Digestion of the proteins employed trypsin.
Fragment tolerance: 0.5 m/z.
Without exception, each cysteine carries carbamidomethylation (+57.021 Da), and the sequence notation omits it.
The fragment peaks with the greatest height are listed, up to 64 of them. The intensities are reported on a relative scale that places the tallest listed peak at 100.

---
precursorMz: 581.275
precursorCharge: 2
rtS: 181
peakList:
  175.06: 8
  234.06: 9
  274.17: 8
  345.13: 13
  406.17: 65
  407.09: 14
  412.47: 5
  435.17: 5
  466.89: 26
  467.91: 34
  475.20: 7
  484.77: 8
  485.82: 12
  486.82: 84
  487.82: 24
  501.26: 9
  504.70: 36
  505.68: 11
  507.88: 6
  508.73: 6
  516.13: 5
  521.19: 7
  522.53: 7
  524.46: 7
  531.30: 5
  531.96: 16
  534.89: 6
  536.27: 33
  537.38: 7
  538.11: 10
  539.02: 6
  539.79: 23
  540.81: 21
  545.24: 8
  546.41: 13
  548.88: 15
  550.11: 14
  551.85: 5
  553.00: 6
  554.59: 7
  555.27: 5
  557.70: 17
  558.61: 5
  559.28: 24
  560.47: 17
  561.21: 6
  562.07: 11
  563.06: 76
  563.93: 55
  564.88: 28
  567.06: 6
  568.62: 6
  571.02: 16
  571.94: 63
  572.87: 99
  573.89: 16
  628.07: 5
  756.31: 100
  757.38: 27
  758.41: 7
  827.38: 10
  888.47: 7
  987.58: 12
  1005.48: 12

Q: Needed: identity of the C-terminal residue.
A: Arginine, R.

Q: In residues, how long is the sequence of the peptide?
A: The peptide is 11 residues long.

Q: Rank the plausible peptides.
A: RGPTSAADACR
Confidence: firm

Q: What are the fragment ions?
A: 756.31 (b8), 406.17 (y3), 571.94 (p-H2O^2), 757.38 (b8 13C), 407.09 (y3 13C), 987.58 (b10), 1005.48 (y10), 827.38 (b9), 175.06 (y1), 521.19 (y4)

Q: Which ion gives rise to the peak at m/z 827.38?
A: m/z 827.38 corresponds to b9, i.e. the first 9 residues (RGPTSAADA), charge 1+.

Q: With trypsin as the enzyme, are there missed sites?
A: 1; cleavage was missed after R1.